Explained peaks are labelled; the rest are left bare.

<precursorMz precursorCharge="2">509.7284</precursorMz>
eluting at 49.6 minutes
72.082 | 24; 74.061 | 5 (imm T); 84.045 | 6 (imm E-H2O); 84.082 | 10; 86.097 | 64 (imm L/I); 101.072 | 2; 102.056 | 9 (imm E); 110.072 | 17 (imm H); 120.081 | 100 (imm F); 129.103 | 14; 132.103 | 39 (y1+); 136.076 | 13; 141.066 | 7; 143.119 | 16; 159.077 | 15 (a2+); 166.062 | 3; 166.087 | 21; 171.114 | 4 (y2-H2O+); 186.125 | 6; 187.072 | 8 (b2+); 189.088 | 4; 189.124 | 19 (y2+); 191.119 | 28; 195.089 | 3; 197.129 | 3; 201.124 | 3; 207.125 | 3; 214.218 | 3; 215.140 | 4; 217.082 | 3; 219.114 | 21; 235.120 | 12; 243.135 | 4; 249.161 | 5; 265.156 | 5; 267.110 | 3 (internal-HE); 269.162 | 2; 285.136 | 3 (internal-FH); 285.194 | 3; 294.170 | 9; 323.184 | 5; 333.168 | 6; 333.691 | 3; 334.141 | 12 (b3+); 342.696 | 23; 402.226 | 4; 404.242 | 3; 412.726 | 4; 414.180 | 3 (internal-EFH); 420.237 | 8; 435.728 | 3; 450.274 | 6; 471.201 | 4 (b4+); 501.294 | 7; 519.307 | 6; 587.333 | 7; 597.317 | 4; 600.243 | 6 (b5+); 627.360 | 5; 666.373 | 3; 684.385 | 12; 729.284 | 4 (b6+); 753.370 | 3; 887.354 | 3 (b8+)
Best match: GEFHEETGL
Posterior probability: 0.99
Alternative assignments: none found
Modified residues: none | Molecular formula: C44H63N11O17 | Calculated mass: 1017.4403 Da | Mass error: +1.9 ppm | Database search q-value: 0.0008 | Order taken from the database: G1-E2

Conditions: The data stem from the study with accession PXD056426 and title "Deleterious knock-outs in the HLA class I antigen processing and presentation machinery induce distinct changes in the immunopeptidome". Organism(s): Homo sapiens. No protease step here; the peptides were measured undigested. Acquisition: HCD on Q Exactive HF.